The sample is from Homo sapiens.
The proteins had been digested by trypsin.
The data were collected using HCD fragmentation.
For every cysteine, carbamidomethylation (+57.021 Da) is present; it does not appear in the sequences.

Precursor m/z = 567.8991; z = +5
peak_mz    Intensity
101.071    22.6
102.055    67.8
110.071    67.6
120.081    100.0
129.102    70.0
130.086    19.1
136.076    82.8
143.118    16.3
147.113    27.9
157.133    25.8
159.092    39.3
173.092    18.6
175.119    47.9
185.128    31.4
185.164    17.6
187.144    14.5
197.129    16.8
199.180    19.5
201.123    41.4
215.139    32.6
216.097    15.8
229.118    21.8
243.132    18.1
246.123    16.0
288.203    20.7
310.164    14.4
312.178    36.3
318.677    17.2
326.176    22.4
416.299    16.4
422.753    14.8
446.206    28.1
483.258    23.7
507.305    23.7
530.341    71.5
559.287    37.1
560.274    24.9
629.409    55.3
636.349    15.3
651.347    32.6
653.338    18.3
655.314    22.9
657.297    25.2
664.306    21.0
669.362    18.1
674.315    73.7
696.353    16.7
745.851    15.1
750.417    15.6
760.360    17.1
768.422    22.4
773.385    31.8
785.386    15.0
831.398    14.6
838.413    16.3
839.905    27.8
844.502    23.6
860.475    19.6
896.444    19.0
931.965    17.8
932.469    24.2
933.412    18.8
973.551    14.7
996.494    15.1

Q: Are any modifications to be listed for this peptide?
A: The answer is no.

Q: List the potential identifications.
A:
- KLQHELEEAEERADIAESQVNKLR 99%

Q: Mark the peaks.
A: 101.07 = imm. Q | 102.06 = imm. E | 110.07 = imm. H | 175.12 = y_1 | 288.20 = y_2 | 310.16 = b_5-NH3++ | 318.68 = b_5++ | 416.30 = y_3 | 422.75 = y_7++ | 507.31 = b_4 | 530.34 = y_4 | 560.27 = b_14+++ | 629.41 = y_5 | 636.35 = b_5 | 653.34 = y_17+++ | 696.35 = y_18+++ | 750.42 = y_13++ | 773.39 = b_13-H2O++ | 831.40 = b_14-NH3++ | 839.91 = b_14++ | 844.50 = y_7 | 896.44 = b_15++ | 931.97 = b_16++ | 932.47 = b_16++ isotope | 973.55 = y_8 | 996.49 = b_17++

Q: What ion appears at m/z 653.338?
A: At m/z 653.338: y_17+++, corresponding to the last 17 residues (EAEERADIAESQVNKLR), charge 3+.

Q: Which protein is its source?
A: Myosin-2 (MYH2, Q9UKX2), residues 1904 to 1927; it is shared, with other genes numbering 1.

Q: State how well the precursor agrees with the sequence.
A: Taking 567.8977 as the calculated m/z, the error equals +2.4 ppm.

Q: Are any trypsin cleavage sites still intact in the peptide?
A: The enzyme failed to cut after K1, R12 and K22, giving a count of 3.